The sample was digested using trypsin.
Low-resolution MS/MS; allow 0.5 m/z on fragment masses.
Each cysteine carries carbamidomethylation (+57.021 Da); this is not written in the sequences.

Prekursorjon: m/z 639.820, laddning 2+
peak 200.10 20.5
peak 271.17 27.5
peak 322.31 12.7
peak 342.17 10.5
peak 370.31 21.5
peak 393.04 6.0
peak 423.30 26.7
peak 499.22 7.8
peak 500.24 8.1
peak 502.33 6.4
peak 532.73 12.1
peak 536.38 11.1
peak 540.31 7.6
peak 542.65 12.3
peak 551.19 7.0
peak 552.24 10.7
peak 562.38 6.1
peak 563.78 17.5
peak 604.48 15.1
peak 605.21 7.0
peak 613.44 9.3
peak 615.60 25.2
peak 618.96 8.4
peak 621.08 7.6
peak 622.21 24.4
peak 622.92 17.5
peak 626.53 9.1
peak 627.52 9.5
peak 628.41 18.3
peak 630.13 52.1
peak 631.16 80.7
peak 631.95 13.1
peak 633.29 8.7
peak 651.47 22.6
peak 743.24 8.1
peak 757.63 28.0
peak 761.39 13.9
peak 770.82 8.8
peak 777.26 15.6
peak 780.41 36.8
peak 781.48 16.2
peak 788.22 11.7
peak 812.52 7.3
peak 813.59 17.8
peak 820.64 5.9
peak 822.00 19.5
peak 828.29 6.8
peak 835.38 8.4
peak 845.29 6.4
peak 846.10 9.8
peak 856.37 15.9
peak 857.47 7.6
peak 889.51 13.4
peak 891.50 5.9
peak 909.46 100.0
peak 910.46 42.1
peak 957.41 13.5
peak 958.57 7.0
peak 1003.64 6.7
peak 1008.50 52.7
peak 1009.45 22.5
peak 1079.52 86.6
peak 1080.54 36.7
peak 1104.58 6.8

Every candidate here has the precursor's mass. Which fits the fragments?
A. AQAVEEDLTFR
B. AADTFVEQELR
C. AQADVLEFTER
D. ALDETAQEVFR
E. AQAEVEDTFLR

Select A (AQAVEEDLTFR). b and y ion matches: 19 for A, 3 for B, 8 for C, 4 for D and 13 for E.

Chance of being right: 99%
Ions assigned:
* 200.10 = b2
* 271.17 = b3
* 322.31 = y2
* 342.17 = a4
* 370.31 = b4
* 423.30 = y3
* 499.22 = b5
* 536.38 = y4
* 540.31 = y9 2+
* 604.48 = y10 2+
* 628.41 = b6
* 631.16 = parent-H2O 2+
* 651.47 = y5
* 743.24 = b7
* 780.41 = y6
* 781.48 = y6 isotope
* 856.37 = b8
* 857.47 = b8 isotope
* 891.50 = y7-H2O
* 909.46 = y7
* 910.46 = y7 isotope
* 957.41 = b9
* 958.57 = b9 isotope
* 1008.50 = y8
* 1009.45 = y8 isotope
* 1079.52 = y9
* 1080.54 = y9 isotope
* 1104.58 = b10